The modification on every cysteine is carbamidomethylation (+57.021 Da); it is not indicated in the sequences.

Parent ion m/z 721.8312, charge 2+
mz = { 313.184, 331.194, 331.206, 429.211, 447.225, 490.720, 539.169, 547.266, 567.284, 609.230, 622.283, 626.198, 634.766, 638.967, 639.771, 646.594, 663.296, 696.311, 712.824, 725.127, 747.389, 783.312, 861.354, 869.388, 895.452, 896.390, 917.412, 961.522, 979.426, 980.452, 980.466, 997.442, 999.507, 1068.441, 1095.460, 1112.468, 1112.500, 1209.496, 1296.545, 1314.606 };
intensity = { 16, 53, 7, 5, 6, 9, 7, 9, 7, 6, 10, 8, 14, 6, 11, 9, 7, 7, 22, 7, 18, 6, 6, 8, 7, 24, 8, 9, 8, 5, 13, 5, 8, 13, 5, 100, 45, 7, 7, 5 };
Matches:
1. DKS[Phospho]RESLEEAAK	0.85
Formula: C55H96N17O26P | Calculated monoisotopic mass: 1441.6450 Da | Error: +2.0 ppm | Explained intensity: 18% | Backbone bonds with an ion: 4 of 11 | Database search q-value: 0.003 | Taxon: Homo sapiens | Observed mass: 1441.648 Da | Residues whose order the peaks leave open: D1-E5, E8-A11
Labelled peaks: 547.266 [y5], 639.771 [b11-H2O^2], 712.824 [prec-H2O^2], 747.389 [y7], 783.312 [b6], 896.390 [b7], 1296.545 [b11]

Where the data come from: This one is from Homo sapiens. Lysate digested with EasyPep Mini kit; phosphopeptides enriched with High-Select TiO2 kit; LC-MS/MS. Recorded for this sample: strain: HEK293T; material: cell lysate; extract: TiO2 phosphopeptide enrichment. Protease: trypsin.